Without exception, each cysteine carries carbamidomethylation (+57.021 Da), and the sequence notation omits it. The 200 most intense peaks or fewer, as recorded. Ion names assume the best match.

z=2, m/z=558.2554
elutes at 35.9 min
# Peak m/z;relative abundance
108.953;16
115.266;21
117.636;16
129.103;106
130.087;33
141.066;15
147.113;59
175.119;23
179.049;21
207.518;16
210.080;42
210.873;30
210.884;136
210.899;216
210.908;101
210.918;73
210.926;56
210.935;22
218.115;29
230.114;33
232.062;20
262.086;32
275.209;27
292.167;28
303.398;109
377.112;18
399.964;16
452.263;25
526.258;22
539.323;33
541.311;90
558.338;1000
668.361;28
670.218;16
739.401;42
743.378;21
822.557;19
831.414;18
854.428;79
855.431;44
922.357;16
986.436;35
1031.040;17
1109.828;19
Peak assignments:
147.113,y1 +K
275.209,y2 +K
539.323,y4 +TY
668.361,y5 +E
739.401,y6 +A
854.428,y7 +D
262.086,b3 +GGM[Oxidation]
377.112,b4 +D
129.103,y1-H2O
130.087,y1-NH3
526.258,parent-CH4SO(2+)
855.431,y7 iso1
Leading candidate: GGM[Oxidation]DAETYKK
Chance of being right: 99%
Close rivals: none in contention
Mods: oxidation on M3 | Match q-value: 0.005 | Observed mass: 1114.496 Da | Order taken from the database: G1-M3, T7-Y8

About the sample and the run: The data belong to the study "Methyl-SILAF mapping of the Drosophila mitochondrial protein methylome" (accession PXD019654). Sample origin: Drosophila melanogaster. Protein cleavage by trypsin. For these spectra the fragmentation method was HCD.